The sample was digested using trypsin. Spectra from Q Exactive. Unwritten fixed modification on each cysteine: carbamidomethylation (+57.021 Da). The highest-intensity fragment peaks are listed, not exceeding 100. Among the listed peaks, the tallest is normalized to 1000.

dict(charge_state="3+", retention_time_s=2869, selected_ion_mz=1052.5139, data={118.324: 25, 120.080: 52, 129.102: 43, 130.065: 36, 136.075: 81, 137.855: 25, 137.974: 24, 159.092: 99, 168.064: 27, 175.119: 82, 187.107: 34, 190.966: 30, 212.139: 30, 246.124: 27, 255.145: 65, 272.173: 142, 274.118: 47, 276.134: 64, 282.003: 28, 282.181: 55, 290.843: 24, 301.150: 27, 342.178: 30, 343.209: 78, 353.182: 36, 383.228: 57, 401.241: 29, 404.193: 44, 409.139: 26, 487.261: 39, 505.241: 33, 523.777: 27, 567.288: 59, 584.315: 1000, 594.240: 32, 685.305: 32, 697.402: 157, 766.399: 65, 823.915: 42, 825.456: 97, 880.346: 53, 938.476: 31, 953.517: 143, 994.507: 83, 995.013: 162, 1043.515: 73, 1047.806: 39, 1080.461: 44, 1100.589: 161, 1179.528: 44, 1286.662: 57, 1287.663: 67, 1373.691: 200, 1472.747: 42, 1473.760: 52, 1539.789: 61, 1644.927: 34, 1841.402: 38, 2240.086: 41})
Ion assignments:
y6	584.315
y12	1373.691
y10	1100.589
y7	697.402
y9	953.517
y2	272.173
W immonium	159.092
y8	825.456
y1	175.119
Y immonium	136.075
y3	343.209
y11 iso1	1287.663
y2-17	255.145
internal FQ	276.134
y6-17	567.288
y11	1286.662
b4-18	383.228
b3-18	282.181
F immonium	120.080
internal SW	274.118
b12	1179.528
b11	1080.461
internal FQQ	404.193
y5	487.261
b2	187.107
internal GLGN	342.178
b4	401.241
internal SNV	301.150
internal SW-28	246.124
Sequence: VSITCSGSSSNVGLGNYVSWFQQIPGSAPR
Confidence in the match: 99%
Modified residues: only the fixed ones; Elemental formula: C137H211N39O45S; Precursor mass error: +1.8 ppm; Cleavages seen: 15 of 29; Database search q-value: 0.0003; Observed mass: 3154.520 Da